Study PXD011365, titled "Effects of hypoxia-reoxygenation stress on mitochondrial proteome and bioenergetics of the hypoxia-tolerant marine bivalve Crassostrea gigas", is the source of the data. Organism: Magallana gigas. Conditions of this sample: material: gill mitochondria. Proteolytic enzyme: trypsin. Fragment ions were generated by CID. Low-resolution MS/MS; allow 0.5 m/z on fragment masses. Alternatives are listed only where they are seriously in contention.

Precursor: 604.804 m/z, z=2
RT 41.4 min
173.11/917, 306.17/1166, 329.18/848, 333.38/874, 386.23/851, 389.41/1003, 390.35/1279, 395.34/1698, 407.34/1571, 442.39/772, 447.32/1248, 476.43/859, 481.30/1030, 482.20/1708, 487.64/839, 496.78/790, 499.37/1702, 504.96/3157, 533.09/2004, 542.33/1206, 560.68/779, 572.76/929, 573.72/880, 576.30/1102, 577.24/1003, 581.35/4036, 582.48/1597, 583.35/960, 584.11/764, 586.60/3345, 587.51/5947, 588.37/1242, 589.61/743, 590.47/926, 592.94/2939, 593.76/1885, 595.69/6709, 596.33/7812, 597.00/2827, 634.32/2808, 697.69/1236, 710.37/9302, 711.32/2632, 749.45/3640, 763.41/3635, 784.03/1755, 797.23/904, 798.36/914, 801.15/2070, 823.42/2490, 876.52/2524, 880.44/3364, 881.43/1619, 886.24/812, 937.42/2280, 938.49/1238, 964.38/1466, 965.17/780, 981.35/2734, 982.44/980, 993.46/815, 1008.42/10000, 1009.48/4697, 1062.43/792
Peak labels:
395.34,y3
581.35,y4
710.37,y5
823.42,y6
937.42,y7
1008.42,y8
504.96,y8^2
386.23,b4
499.37,b5
1062.43,b9
481.30,b5-H2O
482.20,b5-NH3
173.11,a2
595.69,precursor-H2O^2
582.48,y4 M+1
711.32,y5 M+1
938.49,y7 M+1
1009.48,y8 M+1
Putative IDs:
1. TVANIEWM(ox)TK [99%]
Theoretical neutral mass: 1207.5907 Da
Matched intensity: 41%
Residues the ladder does not order: T1-V2, M8-T9